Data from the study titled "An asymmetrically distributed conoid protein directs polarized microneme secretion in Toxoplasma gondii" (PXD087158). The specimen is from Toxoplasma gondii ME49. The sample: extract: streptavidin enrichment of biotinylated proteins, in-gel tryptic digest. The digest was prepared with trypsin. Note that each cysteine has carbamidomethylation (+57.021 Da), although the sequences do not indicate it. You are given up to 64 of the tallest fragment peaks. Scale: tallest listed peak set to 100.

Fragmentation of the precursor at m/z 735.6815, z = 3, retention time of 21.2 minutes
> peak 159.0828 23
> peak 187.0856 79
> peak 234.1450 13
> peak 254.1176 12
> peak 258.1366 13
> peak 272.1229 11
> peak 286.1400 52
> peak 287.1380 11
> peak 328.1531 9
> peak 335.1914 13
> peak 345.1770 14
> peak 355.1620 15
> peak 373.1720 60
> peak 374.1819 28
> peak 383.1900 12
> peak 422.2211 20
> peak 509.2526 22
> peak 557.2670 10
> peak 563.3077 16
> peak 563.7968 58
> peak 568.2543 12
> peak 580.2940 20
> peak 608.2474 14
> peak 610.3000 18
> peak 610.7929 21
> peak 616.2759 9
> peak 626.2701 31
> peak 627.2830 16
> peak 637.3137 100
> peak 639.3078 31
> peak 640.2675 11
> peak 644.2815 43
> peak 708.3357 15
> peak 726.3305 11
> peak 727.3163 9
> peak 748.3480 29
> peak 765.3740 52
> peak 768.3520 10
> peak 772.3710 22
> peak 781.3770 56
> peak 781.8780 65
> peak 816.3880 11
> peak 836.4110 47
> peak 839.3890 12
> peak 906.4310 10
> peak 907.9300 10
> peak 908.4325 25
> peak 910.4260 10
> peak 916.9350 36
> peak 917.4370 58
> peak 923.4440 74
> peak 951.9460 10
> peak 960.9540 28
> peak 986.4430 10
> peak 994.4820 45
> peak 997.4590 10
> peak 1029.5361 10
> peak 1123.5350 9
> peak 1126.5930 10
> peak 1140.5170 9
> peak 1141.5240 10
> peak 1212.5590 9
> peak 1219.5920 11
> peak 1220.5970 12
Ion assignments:
234.15: y2
272.12: internal-SPS
286.14: b3
335.19: y3
345.18: a4
355.16: b4-18
373.17: b4
374.18: y8-18^2
383.19: y8^2
422.22: y4
509.25: y5
580.29: y6
610.30: y14^2
637.31: y7
748.35: y8-17
765.37: y8
772.37: y18-18^2
781.38: y18^2
781.88: y18^2 13C
836.41: y9
907.93: y21-18^2
916.94: y21^2
917.44: y21^2 13C
923.44: y10
951.95: y22-17^2
986.44: b11
994.48: y11
1140.52: b13
1141.52: b13 13C
1219.59: y14
1220.60: y14 13C
Best candidate: GEVSPSSPSTGPGAASAQGASSTSK, 0.99
Mods: none; Formula: C88H145N27O39; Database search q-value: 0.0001; Source protein: Acetyl-CoA carboxylase ACC1 (ACC1, S8FE00)